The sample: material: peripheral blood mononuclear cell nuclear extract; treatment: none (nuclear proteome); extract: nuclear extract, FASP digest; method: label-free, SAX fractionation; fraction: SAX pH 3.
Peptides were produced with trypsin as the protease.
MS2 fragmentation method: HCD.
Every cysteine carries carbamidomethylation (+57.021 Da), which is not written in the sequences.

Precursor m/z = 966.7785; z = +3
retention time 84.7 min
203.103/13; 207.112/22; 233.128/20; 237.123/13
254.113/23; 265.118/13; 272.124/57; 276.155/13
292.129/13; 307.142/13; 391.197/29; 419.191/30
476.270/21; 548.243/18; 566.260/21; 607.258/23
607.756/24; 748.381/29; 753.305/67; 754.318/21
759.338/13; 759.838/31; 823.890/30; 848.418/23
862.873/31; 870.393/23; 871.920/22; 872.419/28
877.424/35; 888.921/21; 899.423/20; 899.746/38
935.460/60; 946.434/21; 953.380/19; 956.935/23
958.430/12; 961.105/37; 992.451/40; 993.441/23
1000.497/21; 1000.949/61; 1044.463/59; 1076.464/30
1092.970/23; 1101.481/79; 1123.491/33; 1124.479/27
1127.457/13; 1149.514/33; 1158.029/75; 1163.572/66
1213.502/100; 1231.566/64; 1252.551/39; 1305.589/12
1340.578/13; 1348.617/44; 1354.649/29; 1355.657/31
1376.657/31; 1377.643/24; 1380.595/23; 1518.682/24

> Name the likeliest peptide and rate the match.
TTSFFLNSPEKEHQEMDEGSQSLEK
Certainty: very strong, 99%

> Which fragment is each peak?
{"b2+": 203.103, "b3-H2O+": 272.124, "y2+": 276.155, "b4-H2O+": 419.191, "y4+": 476.270, "b5-H2O+": 566.260, "y7+": 748.381, "y13++": 759.338, "b14++": 823.890, "y22+++": 870.393, "y8+": 877.424, "precursor-NH3+++": 961.105, "y9+": 992.451, "y17++": 1000.949, "y18++": 1044.463, "y19-NH3++": 1092.970, "y19++": 1101.481, "y10+": 1123.491, "y20-NH3++": 1149.514, "y20++": 1158.029, "y21++": 1231.566, "y11+": 1252.551, "y23++": 1348.617, "y12+": 1380.595}